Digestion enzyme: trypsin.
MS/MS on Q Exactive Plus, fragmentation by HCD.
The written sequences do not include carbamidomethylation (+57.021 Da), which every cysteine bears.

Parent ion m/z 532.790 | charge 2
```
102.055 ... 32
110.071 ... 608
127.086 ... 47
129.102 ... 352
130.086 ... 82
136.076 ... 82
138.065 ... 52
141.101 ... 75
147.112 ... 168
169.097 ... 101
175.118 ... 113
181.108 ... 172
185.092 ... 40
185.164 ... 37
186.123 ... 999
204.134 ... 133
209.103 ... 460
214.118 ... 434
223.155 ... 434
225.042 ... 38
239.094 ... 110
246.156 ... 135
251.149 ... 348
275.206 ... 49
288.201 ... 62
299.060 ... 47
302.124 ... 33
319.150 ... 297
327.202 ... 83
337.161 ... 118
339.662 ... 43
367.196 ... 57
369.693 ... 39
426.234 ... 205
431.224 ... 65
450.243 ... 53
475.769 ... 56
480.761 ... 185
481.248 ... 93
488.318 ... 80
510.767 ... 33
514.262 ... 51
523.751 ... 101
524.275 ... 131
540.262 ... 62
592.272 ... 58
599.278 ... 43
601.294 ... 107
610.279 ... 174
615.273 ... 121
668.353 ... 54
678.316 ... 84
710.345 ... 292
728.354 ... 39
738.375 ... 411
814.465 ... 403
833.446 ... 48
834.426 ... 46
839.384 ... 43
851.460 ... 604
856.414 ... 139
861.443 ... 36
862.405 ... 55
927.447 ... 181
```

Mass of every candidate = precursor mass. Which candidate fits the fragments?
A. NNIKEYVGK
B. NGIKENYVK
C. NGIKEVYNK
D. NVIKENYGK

D
Matched b and y ion counts: 5 for A, 2 for B, 2 for C and 13 for D.

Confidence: 0.99
Fragment matches:
a2 186.123
y7 851.460
b2 214.118
y6 738.375
y1-H2O 129.102
y7 2+ 426.234
y5 610.279
y1 147.112
y2 204.134
p-NH3 2+ 524.275
b3 327.202
y1-NH3 130.086
Y immonium 136.076
b7 2+ 431.224
y5-H2O 592.272
y3 367.196
y8 2+ 475.769
y7-H2O 833.446
y7-NH3 834.426
y6 2+ 369.693
b7 861.443
E immonium 102.055